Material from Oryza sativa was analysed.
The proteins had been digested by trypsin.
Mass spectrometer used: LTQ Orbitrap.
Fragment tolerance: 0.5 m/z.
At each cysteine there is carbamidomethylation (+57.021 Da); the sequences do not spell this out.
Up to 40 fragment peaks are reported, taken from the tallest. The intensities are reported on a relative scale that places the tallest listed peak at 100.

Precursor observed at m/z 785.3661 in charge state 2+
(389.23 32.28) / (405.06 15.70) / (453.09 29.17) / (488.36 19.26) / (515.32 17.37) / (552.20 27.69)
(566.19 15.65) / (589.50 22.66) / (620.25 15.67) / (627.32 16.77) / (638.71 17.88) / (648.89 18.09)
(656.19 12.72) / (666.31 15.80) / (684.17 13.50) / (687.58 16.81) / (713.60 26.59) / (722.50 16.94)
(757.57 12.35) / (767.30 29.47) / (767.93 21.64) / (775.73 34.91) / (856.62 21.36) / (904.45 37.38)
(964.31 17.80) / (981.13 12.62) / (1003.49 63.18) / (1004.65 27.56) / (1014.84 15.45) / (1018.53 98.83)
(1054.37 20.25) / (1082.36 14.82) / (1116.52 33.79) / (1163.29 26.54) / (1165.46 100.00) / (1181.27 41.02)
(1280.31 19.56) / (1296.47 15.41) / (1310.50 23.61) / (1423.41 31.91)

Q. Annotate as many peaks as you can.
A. 389.23 y3 | 405.06 b4 | 453.09 y7++ | 488.36 y4 | 552.20 b5 | 589.50 y5 | 648.89 y10++ | 666.31 b6 | 767.30 a7 | 904.45 y7 | 964.31 b8-NH3 | 981.13 b8 | 1018.53 y8 | 1054.37 a9 | 1082.36 b9 | 1165.46 y9 | 1181.27 b10 | 1296.47 y10 | 1310.50 b11 | 1423.41 b12

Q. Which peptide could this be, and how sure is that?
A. DSAMFNEWTVELK (high, 99%)

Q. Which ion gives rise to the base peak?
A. m/z: 1165.46 | Ion: y9 | Description: the last 9 residues (FNEWTVELK), charge 1+

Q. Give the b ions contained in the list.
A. b4, b5, b6, b8, b9, b10, b11 and b12.

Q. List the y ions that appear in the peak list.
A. y3, y4, y5, y7, y8, y9 and y10.